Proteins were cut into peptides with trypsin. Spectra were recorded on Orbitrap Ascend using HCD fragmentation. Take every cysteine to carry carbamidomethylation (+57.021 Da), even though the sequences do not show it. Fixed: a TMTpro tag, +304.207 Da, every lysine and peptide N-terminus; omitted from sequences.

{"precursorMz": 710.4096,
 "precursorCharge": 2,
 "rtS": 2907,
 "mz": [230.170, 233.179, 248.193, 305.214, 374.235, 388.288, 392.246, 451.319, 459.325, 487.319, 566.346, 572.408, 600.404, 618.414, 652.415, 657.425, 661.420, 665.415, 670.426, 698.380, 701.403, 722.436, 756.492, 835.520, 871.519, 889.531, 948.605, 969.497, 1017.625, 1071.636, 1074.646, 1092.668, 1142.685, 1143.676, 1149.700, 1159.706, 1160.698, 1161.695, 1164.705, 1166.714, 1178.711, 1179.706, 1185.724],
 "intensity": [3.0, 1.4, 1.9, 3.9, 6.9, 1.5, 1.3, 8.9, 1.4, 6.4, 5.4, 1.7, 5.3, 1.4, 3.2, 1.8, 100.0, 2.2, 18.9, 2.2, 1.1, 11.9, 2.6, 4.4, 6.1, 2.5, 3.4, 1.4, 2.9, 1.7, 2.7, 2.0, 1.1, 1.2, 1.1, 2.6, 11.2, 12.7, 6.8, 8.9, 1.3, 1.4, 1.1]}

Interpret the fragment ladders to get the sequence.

The precursor is at m/z 710.4096, its charge is 2+, and its neutral mass is 1418.805 Da.

y ladder from the C-terminus, baseline water + proton = 19.018:
y1 451.319: +432.301 = K(+304.21)
y2 566.346: +115.027 = D
y3 665.415: +99.069 = V
y4 722.436: +57.021 = G
y5 835.520: +113.084 = L/I
y6 948.605: +113.085 = L/I
How far from the last y ion to MH+? 471.21 = S(+79.97) with the terminal +304.21

b ladder from the N-terminus, baseline proton = 1.007:
b ion 698.380: +697.373 = residues not identified by this step
b ion 969.497: +271.117 = maybe D + R; order not shown
Whole peptide (MH+, less water) minus the last b ion: 432.30 = K(+304.21)

We match the spectrum to S[Phospho]LIGVDK, calculated mass 1418.803 Da. The masses do not tell L from I, so that choice is not read from the ladders.

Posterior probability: 99%
Ion assignments: 451.319 -> y1, 566.346 -> y2, 665.415 -> y3, 722.436 -> y4, 835.520 -> y5, 948.605 -> y6, 698.380 -> b3, 969.497 -> b6, 487.319 -> b2-H3PO4, 600.404 -> b3-H3PO4, 657.425 -> b4-H3PO4, 756.492 -> b5-H3PO4, 871.519 -> b6-H3PO4, 661.420 -> precursor-H3PO4++, 701.403 -> precursor-H2O++, 305.214 -> tag ion